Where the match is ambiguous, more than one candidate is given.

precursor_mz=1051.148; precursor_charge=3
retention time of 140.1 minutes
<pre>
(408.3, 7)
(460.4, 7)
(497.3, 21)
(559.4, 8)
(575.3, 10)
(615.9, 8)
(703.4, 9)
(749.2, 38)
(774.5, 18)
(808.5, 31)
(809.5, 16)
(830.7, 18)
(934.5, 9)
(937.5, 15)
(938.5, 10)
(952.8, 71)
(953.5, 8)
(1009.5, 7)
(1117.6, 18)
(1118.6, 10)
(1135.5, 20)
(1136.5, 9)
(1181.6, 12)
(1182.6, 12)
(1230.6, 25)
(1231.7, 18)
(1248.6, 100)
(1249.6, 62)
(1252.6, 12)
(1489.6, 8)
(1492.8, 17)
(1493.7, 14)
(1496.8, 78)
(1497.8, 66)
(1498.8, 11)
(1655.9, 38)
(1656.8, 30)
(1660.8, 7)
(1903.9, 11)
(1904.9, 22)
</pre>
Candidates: {"[TMT6plex]-TEDQAC[Carbamidomethyl]GGSLPFYPFAEDEPVDQGHR": "confident"}
Modifications: a TMT 6/10/11-plex tag on the N-terminus and carbamidomethylation on C6 | Formula: C134[13C]4H200N35[15N]O47S | Theoretical neutral mass: 3150.4192 Da | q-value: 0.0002 | From protein: SID1 transmembrane family member 2 (SIDT2, Q8NBJ9)
Peak assignments: 460.4 (b2), 497.3 (y4), 575.3 (b3), 703.4 (b4), 749.2 (y13++), 774.5 (b5), 808.5 (y7), 809.5 (y7 isotope), 830.7 (y14++), 934.5 (b6), 937.5 (y8), 938.5 (y8 isotope), 952.8 (y16++), 1117.6 (b9-H2O), 1118.6 (b9-H2O isotope), 1135.5 (b9), 1136.5 (b9 isotope), 1181.6 (y10), 1230.6 (b10-H2O), 1231.7 (b10-H2O isotope), 1248.6 (b10), 1249.6 (b10 isotope), 1252.6 (y11), 1489.6 (b25++), 1492.8 (b12), 1493.7 (b12 isotope), 1496.8 (y13), 1497.8 (y13 isotope), 1655.9 (b13), 1656.8 (b13 isotope), 1903.9 (y16)

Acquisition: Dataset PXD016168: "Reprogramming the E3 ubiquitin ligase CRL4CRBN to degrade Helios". Organism: Homo sapiens. The proteins were cleaved with trypsin. Mass spectrometer Orbitrap Fusion Lumos, fragmentation CID. Expect fragment mass errors of up to 0.5 m/z.